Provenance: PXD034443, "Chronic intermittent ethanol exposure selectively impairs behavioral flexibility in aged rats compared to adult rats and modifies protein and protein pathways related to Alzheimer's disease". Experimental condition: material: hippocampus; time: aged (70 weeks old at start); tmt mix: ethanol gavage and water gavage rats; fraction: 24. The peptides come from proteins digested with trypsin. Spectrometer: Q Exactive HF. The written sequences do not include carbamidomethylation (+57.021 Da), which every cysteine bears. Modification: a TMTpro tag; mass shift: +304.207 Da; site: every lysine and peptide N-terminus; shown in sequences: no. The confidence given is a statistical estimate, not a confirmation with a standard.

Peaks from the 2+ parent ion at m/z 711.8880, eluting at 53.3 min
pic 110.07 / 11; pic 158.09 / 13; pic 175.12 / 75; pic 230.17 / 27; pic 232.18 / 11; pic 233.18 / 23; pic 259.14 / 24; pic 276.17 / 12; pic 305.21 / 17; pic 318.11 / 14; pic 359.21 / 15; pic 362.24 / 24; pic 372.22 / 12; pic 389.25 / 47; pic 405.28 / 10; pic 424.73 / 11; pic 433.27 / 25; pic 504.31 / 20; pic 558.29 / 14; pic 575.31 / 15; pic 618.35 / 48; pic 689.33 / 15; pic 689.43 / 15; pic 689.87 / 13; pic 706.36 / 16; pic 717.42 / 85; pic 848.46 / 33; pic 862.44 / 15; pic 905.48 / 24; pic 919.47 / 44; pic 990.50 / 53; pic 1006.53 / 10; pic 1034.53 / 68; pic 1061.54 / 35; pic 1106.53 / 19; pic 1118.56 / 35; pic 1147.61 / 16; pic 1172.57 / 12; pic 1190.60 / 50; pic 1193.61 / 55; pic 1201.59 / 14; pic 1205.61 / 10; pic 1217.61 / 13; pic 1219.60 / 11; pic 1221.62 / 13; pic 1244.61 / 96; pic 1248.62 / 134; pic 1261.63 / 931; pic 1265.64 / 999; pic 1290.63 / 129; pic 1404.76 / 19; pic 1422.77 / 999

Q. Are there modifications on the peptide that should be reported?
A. Modifications to report: none.

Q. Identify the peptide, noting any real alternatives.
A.
* GAAGGVMGELTR (very high, 99%)

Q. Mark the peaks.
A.
mz,ion
158.09,y_1-NH3
175.12,y_1
259.14,y_2-NH3
276.17,y_2
305.21,cleaved tag
362.24,b_1
372.22,y_3-NH3
389.25,y_3
405.28,a_2
433.27,b_2
504.31,b_3
558.29,y_5-NH3
575.31,y_5
618.35,b_5
689.33,y_6-NH3
689.43,a_6
706.36,y_6
717.42,b_6
848.46,b_7
862.44,y_8
905.48,b_8
919.47,y_9
990.50,y_10
1006.53,a_9
1034.53,b_9
1061.54,y_11
1147.61,b_10
1422.77,precursor

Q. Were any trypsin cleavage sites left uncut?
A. No missed sites.